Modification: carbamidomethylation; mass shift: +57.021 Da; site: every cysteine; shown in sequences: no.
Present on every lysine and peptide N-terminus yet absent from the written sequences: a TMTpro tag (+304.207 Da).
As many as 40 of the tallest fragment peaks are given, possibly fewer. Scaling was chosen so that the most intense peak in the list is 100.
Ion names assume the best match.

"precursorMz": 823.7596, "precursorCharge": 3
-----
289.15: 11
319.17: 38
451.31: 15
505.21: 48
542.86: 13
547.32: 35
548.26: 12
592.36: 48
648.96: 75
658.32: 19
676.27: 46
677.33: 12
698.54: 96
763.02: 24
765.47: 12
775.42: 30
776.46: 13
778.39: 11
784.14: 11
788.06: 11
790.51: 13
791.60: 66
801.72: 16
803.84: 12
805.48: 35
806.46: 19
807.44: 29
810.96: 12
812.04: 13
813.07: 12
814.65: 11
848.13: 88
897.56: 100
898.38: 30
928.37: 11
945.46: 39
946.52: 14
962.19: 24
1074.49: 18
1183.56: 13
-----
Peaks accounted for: {"b14^2": 897.56, "b10^2": 698.54, "b13^2": 848.13, "b9^2": 648.96, "b12^2": 791.60, "b8^2": 592.36, "y5": 676.27, "y8": 945.46, "y4": 547.32, "y6": 775.42, "b11^2": 763.02, "b15^2": 962.19, "y5-H2O": 658.32, "y9": 1074.49, "y8 isotope": 946.52, "y6 isotope": 776.46, "b8": 1183.56, "b7^2": 542.86, "y4 isotope": 548.26, "y5 isotope": 677.33, "y2": 289.15, "y8-NH3": 928.37}
Assignment: MYLGEGEVLVEGLVEEENR
How sure: 90%
Mods: only the fixed ones; Chemical formula: C101[13C]7H174N24[15N]2O37S; Theoretical neutral mass: 2468.2429 Da; Precursor error: +5.7 ppm; Intensity explained: 70%; Bond coverage: 10 of 18; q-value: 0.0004; Neutral mass: 2468.257 Da; Order not shown by the fragments: M1-E7, N18-R19

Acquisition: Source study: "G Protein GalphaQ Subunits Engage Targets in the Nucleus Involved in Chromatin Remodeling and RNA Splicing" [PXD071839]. Species sampled: Homo sapiens. The sample: strain: HEK293A; material: cells; extract: streptavidin pulldown of biotinylated proteins; multiplexed conditions: Galphaq(Q209L)-TurboID, Galphaq(wild type)-TurboID, TurboID-CaaX control. The peptides come from proteins digested with trypsin. The spectra come from Orbitrap Fusion, and fragmentation was by CID. MS2 resolution: low (0.5 m/z tolerance).